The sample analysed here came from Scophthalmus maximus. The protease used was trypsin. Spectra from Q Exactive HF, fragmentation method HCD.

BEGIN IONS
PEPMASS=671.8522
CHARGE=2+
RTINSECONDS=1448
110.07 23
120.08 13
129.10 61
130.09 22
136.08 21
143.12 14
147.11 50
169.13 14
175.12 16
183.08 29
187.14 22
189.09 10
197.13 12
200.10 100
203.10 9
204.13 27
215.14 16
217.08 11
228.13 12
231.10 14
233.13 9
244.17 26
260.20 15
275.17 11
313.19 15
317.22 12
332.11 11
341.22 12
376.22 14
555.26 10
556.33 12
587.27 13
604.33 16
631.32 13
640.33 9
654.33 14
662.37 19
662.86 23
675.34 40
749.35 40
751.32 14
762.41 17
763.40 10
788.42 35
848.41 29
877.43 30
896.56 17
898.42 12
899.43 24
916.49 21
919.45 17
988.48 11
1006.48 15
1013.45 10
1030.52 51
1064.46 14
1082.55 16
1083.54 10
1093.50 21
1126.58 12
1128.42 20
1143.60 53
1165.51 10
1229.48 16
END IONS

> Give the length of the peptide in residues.
Its length is 12 residues.

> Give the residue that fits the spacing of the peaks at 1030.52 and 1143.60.
The interval measures 113.08 and matches leucine or isoleucine (L/I), residue mass 113.08.

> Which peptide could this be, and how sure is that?
1) AQLNQLNDELGK | 99%

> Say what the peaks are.
y1: 147.11
y2: 204.13
y3: 317.22
y6: 675.34
y7: 788.42
y9: 1030.52
y10: 1143.60
b2: 200.10
b3: 313.19
y1-H2O: 129.10
y1-NH3: 130.09
y10-NH3: 1126.58
b2-NH3: 183.08

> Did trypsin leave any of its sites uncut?
None present.

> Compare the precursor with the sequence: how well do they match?
The calculated m/z is 671.8517, so the error is +0.7 ppm.

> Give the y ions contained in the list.
y1, y2, y3, y6, y7, y9 and y10.

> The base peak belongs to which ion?
Peak at m/z 200.10, assigned b2: the first 2 residues (AQ), charge 1+.